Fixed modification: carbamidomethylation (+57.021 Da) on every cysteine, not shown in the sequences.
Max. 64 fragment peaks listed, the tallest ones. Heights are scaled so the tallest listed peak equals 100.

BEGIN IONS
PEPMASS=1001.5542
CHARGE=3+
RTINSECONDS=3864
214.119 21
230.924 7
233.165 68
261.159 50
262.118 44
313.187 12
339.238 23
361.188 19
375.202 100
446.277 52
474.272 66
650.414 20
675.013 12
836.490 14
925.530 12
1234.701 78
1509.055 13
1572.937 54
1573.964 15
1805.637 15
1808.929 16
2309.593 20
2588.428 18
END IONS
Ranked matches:
* IFNVVGESIDNLEPLKPSLTWPIHRK (confidence 0.90)
PTMs: none | Elemental formula: C139H220N36O38 | Precursor error: +0.6 ppm | Intensity explained: 83% | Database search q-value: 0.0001 | Protein match: ATP synthase subunit beta (atpD, P55988) | Protein's organism: Helicobacter pylori | Residues the ladder does not order: I1-F2, V5-E13, P14-K16, P17-T20, P22-K26
Marked peaks: 375.202 -> b3, 1234.701 -> y10, 233.165 -> a2, 474.272 -> b4, 1572.937 -> y13, 446.277 -> a4, 261.159 -> b2, 262.118 -> int FN, 339.238 -> int PLK, 214.119 -> int NV, 650.414 -> y5, 361.188 -> int FNV, 836.490 -> y6, 313.187 -> int NVV

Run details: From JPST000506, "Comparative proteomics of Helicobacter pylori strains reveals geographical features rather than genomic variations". Conditions of this sample: organism: Helicobacter pylori. Peptides were generated by digestion with trypsin.